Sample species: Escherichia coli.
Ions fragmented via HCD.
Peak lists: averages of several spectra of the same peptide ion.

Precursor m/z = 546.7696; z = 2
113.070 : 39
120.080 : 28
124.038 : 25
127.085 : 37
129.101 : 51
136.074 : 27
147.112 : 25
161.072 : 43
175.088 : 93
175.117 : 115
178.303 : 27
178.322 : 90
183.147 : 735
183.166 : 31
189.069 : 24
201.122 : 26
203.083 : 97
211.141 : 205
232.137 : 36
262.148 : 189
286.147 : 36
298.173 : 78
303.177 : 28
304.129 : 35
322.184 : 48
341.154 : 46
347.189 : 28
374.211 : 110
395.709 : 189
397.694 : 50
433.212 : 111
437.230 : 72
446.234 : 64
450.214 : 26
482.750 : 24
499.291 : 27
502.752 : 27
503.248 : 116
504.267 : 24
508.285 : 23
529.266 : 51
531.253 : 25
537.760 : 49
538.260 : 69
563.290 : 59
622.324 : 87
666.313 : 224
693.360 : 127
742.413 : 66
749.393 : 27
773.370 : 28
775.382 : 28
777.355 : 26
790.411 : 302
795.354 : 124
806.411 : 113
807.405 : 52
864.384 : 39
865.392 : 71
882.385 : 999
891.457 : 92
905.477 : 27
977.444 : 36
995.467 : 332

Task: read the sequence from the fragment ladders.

Precursor m/z 546.7696, charge 2+, neutral mass 1091.525 Da.

y-ion series, C-terminus onward, starting at 19.018 (water plus a proton):
y1 175.117: +156.099 = R
y2 303.177: +128.060 = Q
y3 374.211: +71.034 = A
y4 503.248: +129.037 = E
y5 666.313: +163.065 = Y
y6 795.354: +129.041 = E
y7 882.385: +87.031 = S
y8 995.467: +113.082 = L/I
Step from the last y ion to MH+: 97.06 = P

b series (read from the N-terminus; start 1.007, a proton):
b2 211.141: +210.134 = a gap that could be L/I + P
b3 298.173: +87.032 = S

The peptide in the match is PLSEYEAQR, at 1091.525 Da by calculation. The ladders do not distinguish L from I.

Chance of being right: 99%
Ions assigned: 136.074: Y immonium | 175.117: y1 | 183.147: a2 | 201.122: internal-LS | 211.141: b2 | 286.147: y2-17 | 298.173: b3 | 303.177: y2 | 374.211: y3 | 503.248: y4 | 537.760: parent-18^2 | 666.313: y5 | 795.354: y6 | 882.385: y7 | 995.467: y8